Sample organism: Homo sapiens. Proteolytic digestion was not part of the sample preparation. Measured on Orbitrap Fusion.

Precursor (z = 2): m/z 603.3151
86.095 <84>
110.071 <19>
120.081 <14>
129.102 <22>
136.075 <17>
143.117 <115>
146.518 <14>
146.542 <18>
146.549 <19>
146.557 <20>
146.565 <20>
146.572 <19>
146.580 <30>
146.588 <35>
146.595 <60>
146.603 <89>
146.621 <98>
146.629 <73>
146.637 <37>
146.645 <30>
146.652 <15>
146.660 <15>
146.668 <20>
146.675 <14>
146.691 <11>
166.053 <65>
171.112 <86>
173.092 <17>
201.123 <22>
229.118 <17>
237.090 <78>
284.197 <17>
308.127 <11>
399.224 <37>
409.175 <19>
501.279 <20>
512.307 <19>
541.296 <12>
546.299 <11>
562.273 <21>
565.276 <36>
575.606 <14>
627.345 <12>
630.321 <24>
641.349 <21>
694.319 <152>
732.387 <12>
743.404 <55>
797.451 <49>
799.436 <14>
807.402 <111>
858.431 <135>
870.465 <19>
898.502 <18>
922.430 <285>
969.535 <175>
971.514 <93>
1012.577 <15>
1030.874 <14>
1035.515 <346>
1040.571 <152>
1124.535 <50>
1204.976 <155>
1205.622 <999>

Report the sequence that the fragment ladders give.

Precursor at m/z 603.3151 and 2+, hence neutral mass 1204.616 Da.

For the y series, read from the C-terminus and start from water plus a proton (19.018):
y1 166.053: +147.035 = M(+15.99)
y2 237.090: +71.037 = A
y3 308.127: +71.037 = A
y4 409.175: +101.048 = T
y5 565.276: +156.101 = R
y6 694.319: +129.043 = E
y7 807.402: +113.083 = L/I
y8 922.430: +115.028 = D
y9 1035.515: +113.085 = L/I
Intact peptide (MH+) less the final y ion: 170.11 = a gap that may be A + V, or G + L/I (this step gives no order)

In the b series, reading runs from the N-terminus and begins at a proton (1.007):
b2 171.112: +170.105 = a gap that may be A + V, or G + L/I (this step gives no order)
b3 284.197: +113.085 = L/I
b4 399.224: +115.027 = D
b5 512.307: +113.083 = L/I
b6 641.349: +129.042 = E
b7 797.451: +156.102 = R
b8 898.502: +101.051 = T
b9 969.535: +71.033 = A
b10 1040.571: +71.036 = A
The whole peptide (MH+ - H2O) lies 147.04 above the last b ion, matching M(+15.99)

What the steps support is <gap 170.105>LDLERTAAM(ox); they leave the rest open. Leu and Ile weigh the same, so both are written L.

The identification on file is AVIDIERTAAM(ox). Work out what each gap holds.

170.105 Da is AV, whose residues add up to 170.106.
Whole peptide: calculated 1204.612 Da, measured 1204.616.

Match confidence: 99%
Interpreted peaks:
- 86.10: imm L/I
- 143.12: a2
- 166.05: y1
- 171.11: b2
- 173.09: y2-CH4SO
- 201.12: int ID-CO
- 229.12: int ID
- 237.09: y2
- 284.20: b3
- 308.13: y3
- 399.22: b4
- 409.18: y4
- 501.28: y5-CH4SO
- 512.31: b5
- 565.28: y5
- 630.32: y6-CH4SO
- 641.35: b6
- 694.32: y6
- 743.40: y7-CH4SO
- 797.45: b7
- 807.40: y7
- 858.43: y8-CH4SO
- 898.50: b8
- 922.43: y8
- 969.54: b9
- 971.51: y9-CH4SO
- 1012.58: a10
- 1035.52: y9
- 1040.57: b10
- 1205.62: p